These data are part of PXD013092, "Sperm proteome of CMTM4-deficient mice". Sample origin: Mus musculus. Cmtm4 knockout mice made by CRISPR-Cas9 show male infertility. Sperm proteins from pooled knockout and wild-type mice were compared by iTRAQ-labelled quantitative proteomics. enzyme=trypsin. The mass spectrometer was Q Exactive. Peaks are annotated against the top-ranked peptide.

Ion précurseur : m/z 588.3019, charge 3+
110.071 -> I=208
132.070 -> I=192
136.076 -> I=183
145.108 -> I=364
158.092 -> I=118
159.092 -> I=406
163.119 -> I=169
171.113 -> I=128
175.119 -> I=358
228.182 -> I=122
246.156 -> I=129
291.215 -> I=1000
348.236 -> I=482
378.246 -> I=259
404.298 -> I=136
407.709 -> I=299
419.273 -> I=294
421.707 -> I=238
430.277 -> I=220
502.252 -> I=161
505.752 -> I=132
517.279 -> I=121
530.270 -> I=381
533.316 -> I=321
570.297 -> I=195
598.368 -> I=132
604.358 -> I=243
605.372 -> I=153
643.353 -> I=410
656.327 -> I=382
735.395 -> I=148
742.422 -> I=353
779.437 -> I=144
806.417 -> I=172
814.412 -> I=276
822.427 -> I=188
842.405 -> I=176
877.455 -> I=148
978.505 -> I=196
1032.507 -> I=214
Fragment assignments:
| m/z | ion |
|---|---|
| 291.22 | y_1+ +K(+144.10) |
| 348.24 | y_2+ +G |
| 419.27 | y_3+ +A |
| 533.32 | y_4+ +N |
| 604.36 | y_5+ +A |
| 735.40 | y_6+ +M |
| 822.43 | y_7+ +S |
| 502.25 | b_3+ +(+144.10)-HYG |
| 656.33 | b_5+ +PG |
| 842.41 | b_6+ +W |
| 421.71 | b_6++ |
| 505.75 | b_8-H2O++ |
| 814.41 | a_6+ |
| 110.07 | imm(H) |
| 136.08 | imm(Y) |
| 159.09 | imm(W) |
| 145.11 | whole tag |
Peptide call: (+144.10)-HYGPGWVSMANAGK(+144.10) - confident, 99%
Formula: C74[13C]6H119N21[15N]2O20S | Monoisotopic mass: 1761.8864 Da | Precursor error: -1.5 ppm | Bond coverage: 10 of 13 | Protein match: Peptidyl-prolyl cis-trans isomerase B (Ppib, P24369) | Location: 132-145 | Taxon: Mus musculus | Neutral mass: 1761.884 Da | Residues the ladder does not order: H1-G3, P4-G5